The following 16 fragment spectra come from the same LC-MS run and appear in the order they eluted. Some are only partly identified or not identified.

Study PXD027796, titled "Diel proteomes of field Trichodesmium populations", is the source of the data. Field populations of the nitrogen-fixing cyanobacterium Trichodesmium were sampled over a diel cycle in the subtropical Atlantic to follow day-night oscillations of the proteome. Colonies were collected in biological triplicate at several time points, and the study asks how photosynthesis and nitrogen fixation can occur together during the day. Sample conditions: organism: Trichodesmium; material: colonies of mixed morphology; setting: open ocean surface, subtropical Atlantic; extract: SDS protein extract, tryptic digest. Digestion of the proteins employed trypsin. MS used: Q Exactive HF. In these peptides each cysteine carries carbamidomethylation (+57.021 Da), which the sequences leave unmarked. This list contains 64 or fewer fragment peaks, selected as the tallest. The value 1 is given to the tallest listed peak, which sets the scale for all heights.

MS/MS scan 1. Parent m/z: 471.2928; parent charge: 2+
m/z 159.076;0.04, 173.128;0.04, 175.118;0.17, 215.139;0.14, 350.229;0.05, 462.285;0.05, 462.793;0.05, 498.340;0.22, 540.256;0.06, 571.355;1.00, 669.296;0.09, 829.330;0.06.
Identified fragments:
m/z 175.118: y1
m/z 215.139: b2
m/z 462.285: parent-H2O(2+)
m/z 571.355: b5
Top candidate: LTVKEVPR - 60%

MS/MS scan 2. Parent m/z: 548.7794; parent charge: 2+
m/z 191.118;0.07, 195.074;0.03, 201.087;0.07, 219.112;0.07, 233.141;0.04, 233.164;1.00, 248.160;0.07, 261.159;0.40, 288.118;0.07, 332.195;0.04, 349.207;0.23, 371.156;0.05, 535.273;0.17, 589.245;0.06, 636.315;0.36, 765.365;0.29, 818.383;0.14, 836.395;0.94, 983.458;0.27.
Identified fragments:
m/z 191.118: int(FA-CO)
m/z 201.087: int(AE)
m/z 219.112: int(FA)
m/z 233.164: a2
m/z 248.160: y2
m/z 261.159: b2
m/z 288.118: int(ETG)
m/z 332.195: b3
m/z 349.207: y3
m/z 535.273: y5
m/z 636.315: y6
m/z 765.365: y7
m/z 818.383: y8-H2O
m/z 836.395: y8
m/z 983.458: y9
Top candidate: LFAETGETTK - 99%

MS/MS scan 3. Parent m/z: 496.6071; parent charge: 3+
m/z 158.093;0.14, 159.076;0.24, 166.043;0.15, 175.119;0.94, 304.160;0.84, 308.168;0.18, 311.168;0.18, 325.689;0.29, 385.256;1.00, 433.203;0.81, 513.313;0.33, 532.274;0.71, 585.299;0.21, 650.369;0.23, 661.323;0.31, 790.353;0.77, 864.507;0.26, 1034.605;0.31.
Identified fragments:
m/z 158.093: y1-NH3
m/z 159.076: b2
m/z 175.119: y1
m/z 325.689: y5(2+)
m/z 385.256: y3
m/z 513.313: y4
m/z 650.369: y5
m/z 864.507: y7
m/z 1034.605: y9
Top candidate: SATGHGLTLHQPIR - 99%

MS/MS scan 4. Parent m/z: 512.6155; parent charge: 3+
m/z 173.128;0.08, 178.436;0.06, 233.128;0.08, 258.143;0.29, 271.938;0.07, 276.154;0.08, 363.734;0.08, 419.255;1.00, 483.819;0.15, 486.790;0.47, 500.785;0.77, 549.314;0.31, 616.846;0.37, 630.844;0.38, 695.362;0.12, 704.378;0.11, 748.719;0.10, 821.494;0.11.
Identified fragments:
m/z 258.143: y2-H2O
m/z 276.154: y2
m/z 419.255: b7(2+)
m/z 500.785: b8(2+)
m/z 549.314: b9(2+)
m/z 630.844: b10(2+)
m/z 695.362: b11(2+)
Top candidate: RRPVTVQYPYEK - 90%

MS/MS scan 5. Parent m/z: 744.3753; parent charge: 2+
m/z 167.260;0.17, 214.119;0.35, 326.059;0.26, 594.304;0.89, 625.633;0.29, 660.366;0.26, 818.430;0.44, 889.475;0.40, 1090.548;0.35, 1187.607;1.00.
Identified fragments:
m/z 214.119: b2
m/z 594.304: y13(2+)
m/z 660.366: y6
m/z 818.430: y8
m/z 889.475: y9
m/z 1090.548: y12
m/z 1187.607: y13
Top candidate: VNSPGGSASASEVIGR - 90%

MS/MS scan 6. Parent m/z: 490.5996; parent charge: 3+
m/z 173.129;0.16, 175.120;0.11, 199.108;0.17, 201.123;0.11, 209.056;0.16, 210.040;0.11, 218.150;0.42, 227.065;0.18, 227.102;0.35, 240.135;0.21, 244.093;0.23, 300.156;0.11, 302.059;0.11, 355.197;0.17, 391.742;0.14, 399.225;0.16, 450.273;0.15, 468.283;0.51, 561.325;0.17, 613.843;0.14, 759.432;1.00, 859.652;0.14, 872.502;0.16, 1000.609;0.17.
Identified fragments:
m/z 199.108: int(PT)
m/z 201.123: y2-NH3
m/z 218.150: y2
m/z 227.065: b2-NH3
m/z 227.102: int(PE)
m/z 244.093: b2
m/z 300.156: int(PTT)
m/z 355.197: int(PEK)
m/z 468.283: int(PEKL)
m/z 561.325: y5
m/z 613.843: y11(2+)
m/z 759.432: y7
m/z 872.502: y8
m/z 1000.609: y9
Top candidate: DQPEKLPTTIEAK - 99%

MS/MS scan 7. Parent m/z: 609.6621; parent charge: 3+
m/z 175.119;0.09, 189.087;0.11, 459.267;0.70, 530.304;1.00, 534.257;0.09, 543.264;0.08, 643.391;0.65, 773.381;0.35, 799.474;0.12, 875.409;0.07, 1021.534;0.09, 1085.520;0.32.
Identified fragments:
m/z 175.119: y1
m/z 459.267: y5
m/z 530.304: y6
m/z 534.257: b4
m/z 543.264: b11(2+)
m/z 643.391: y7
m/z 773.381: b7
m/z 799.474: y9
m/z 1085.520: b11
Top candidate: VM[Oxidation]MRPAAPGTGVIAGGAVR - 40%; or VMM[Oxidation]RPAAPGTGVIAGGAVR - 35%; or VMMRPASPGTGVIAGGAVR - 15%

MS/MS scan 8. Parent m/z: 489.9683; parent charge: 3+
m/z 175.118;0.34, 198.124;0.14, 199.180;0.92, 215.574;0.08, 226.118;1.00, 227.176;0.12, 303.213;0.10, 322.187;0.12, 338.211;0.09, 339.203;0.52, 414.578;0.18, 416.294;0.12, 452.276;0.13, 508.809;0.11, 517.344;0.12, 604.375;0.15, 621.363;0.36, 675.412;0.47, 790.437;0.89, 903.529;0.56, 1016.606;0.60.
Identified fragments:
m/z 175.118: y1
m/z 198.124: int(PQ-CO)
m/z 199.180: a2
m/z 226.118: int(PQ)
m/z 227.176: b2
m/z 303.213: y2
m/z 338.211: y6(2+)
m/z 339.203: int(LPQ)
m/z 414.578: y11(3+)
m/z 416.294: y3
m/z 452.276: y12(3+)
m/z 508.809: y9(2+)
m/z 517.344: y4
m/z 604.375: y5
m/z 621.363: y11(2+)
m/z 675.412: y6
m/z 790.437: y7
m/z 903.529: y8
m/z 1016.606: y9
Top candidate: ILPQLIDASTLKR - 99%

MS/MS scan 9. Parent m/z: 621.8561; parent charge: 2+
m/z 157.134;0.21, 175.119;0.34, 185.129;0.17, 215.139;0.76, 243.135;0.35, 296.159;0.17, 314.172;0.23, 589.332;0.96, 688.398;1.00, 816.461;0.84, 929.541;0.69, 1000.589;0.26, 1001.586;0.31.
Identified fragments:
m/z 157.134: int(LA-CO)
m/z 175.119: y1
m/z 185.129: int(LA)
m/z 215.139: a2
m/z 243.135: b2
m/z 296.159: b3-H2O
m/z 314.172: b3
m/z 589.332: y5
m/z 688.398: y6
m/z 816.461: y7
m/z 929.541: y8
m/z 1000.589: y9
m/z 1001.586: y9 M+1
Top candidate: ELALQVTEAIR - 99%

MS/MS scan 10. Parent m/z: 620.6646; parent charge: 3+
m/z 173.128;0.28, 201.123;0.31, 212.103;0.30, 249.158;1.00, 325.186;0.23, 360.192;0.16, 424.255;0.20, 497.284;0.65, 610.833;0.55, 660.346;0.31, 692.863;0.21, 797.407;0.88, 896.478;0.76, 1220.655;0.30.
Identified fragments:
m/z 173.128: int(TV-CO)
m/z 201.123: int(TV)
m/z 212.103: int(PN)
m/z 249.158: a2
m/z 325.186: int(PNI)
m/z 360.192: b3-H2O
m/z 424.255: int(PNIV)
m/z 497.284: y4
m/z 610.833: y10(2+)
m/z 660.346: y5
m/z 797.407: y6
m/z 896.478: y7
m/z 1220.655: y10
Top candidate: YLTVYPNIVHYPQPR - 90%

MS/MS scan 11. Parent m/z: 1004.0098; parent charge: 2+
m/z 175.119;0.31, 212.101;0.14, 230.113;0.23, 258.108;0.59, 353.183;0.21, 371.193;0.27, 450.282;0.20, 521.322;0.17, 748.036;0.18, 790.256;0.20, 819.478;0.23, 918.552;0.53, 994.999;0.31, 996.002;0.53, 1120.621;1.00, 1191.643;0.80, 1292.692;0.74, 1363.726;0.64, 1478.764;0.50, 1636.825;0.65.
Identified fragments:
m/z 175.119: y1
m/z 230.113: a2
m/z 258.108: b2
m/z 353.183: b3-H2O
m/z 371.193: b3
m/z 450.282: y3
m/z 521.322: y4
m/z 819.478: y7
m/z 918.552: y8
m/z 994.999: parent-H2O(2+)
m/z 1120.621: y10
m/z 1191.643: y11
m/z 1292.692: y12
m/z 1363.726: y13
m/z 1478.764: y14
m/z 1636.825: y16
Top candidate: QELGTDATASDVANLAFKR - 99%

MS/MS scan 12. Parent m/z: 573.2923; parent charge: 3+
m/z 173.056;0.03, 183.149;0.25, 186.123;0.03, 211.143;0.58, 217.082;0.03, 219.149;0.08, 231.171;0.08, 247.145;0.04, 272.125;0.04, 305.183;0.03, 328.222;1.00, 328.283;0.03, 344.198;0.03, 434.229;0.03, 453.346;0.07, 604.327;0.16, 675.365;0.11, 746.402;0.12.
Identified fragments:
m/z 173.056: b2
m/z 272.125: b3
m/z 305.183: y3
m/z 434.229: y4
m/z 604.327: y6
m/z 675.365: y7
m/z 746.402: y8
Top candidate: GDVSEVQASVAAGIESAK - 90%

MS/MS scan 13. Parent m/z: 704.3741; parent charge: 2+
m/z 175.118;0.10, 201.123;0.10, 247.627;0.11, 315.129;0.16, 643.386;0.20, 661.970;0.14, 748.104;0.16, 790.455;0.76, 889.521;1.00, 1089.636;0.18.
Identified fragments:
m/z 175.118: y1
m/z 201.123: int(TV)
m/z 643.386: y5
m/z 790.455: y6
m/z 889.521: y7
m/z 1089.636: y9
Top candidate: TGCTVVFLNQLR - 90%

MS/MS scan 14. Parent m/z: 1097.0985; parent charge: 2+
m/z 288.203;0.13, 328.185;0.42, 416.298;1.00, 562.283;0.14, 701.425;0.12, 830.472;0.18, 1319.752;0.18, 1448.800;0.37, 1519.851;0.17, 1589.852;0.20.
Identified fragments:
m/z 328.185: b3
m/z 416.298: y3
m/z 701.425: y6
m/z 830.472: y7
m/z 1589.852: y14
Top candidate: IVDYLAAEFNKVEGIDLRK - 90%

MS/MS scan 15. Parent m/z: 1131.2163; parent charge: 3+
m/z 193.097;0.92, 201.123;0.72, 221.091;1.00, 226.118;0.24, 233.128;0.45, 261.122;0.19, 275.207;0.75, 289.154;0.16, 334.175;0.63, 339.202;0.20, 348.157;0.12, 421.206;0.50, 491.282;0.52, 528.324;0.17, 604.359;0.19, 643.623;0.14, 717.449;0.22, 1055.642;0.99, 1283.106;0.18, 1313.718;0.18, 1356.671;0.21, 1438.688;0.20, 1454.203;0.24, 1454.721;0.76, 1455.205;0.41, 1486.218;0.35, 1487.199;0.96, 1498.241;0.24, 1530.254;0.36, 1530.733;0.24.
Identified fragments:
m/z 193.097: a2
m/z 201.123: int(IS)
m/z 221.091: b2
m/z 226.118: int(PQ)
m/z 233.128: int(PY-CO)
m/z 261.122: int(PY)
m/z 275.207: y2
m/z 334.175: b3
m/z 339.202: int(PQI)
m/z 348.157: int(SPY)
m/z 421.206: b4
m/z 491.282: y4
m/z 528.324: y9(2+)
m/z 604.359: y5
m/z 717.449: y6
m/z 1055.642: y9
m/z 1313.718: y11
m/z 1486.218: y25(2+)
Top candidate: GYISPYFATDM[Oxidation]ERMEASLEEPQILITDKK - 45%; or GYISPYFATDMERM[Oxidation]EASLEEPQILITDKK - 40%

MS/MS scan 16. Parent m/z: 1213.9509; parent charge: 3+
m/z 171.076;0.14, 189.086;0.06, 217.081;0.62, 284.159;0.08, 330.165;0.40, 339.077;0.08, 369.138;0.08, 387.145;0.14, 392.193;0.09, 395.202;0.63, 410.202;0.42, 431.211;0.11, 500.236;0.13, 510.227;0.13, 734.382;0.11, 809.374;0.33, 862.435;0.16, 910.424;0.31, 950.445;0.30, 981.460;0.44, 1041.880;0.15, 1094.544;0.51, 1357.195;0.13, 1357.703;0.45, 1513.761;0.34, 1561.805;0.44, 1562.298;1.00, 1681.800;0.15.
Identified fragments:
m/z 189.086: a2
m/z 217.081: b2
m/z 330.165: b3
m/z 395.202: y3
m/z 410.202: int(PPSQ)
m/z 431.211: b4
m/z 500.236: b5-H2O
m/z 510.227: y4
m/z 809.374: y7
m/z 910.424: y8
m/z 981.460: y9
m/z 1094.544: y10
m/z 1357.195: y24(2+)
m/z 1561.805: y28(2+)
m/z 1562.298: y28(2+) M+1
Top candidate: SEITSPPSQPVQQPELKIEENTILATGLEDYGR - 90%